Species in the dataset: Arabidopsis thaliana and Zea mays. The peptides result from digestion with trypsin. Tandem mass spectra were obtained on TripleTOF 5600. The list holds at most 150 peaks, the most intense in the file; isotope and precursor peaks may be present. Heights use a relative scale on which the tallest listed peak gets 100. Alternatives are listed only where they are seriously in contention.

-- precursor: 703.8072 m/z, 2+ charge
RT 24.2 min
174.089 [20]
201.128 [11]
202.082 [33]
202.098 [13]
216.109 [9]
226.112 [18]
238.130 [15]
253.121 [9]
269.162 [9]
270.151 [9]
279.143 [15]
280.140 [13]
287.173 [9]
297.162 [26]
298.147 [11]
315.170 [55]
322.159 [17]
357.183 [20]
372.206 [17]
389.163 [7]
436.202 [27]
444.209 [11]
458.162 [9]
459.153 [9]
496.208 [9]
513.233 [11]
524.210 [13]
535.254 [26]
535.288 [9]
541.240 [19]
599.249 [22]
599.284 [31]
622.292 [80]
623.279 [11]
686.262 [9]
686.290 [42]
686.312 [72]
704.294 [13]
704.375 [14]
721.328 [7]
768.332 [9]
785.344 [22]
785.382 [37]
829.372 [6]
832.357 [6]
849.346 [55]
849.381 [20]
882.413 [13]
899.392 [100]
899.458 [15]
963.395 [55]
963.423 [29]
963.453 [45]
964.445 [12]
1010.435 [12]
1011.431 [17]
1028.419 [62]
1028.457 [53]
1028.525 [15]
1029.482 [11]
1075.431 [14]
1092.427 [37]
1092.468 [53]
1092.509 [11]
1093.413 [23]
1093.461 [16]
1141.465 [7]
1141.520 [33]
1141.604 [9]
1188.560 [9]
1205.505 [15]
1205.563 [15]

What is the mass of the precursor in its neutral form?
1405.600 Da, found by subtracting 1.00728 from the m/z and multiplying the difference by 2.

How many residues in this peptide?
11 residues in total.

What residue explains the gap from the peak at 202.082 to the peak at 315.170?
Peak-to-peak difference 113.088; matches leucine or isoleucine (L/I), residue mass 113.084.

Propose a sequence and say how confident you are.
NSLENYSYNM[+15.9949]R (firm)

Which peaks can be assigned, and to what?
{"899.392": "y7-CH4SO", "622.292": "y5-CH4SO", "963.395": "y7", "315.170": "b3", "849.346": "y6", "686.290": "y5", "1092.427": "y8", "202.082": "b2", "1141.520": "y9-CH4SO", "436.202": "y3", "297.162": "b3-H2O", "535.254": "y4-CH4SO", "1093.413": "y8 M+1", "599.249": "y4", "174.089": "a2", "541.240": "b5-NH3", "322.159": "y2", "1205.505": "y9", "1075.431": "y8-NH3", "444.209": "b4", "298.147": "b3-NH3", "287.173": "a3", "721.328": "b6", "832.357": "y6-NH3"}

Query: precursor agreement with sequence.
The error is +4.7 ppm relative to the theoretical m/z of 703.8039.

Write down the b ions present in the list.
b2, b3, b4 and b6.

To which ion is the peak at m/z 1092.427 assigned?
That's y8 at m/z 1092.427, in other words the last 8 residues (ENYSYNMR), charge 1+.

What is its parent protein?
Heat shock 70 kDa protein 3 (LOC103650526, B7ZZ42, Zea mays), residues 546 to 556; it is shared, with other genes numbering 3.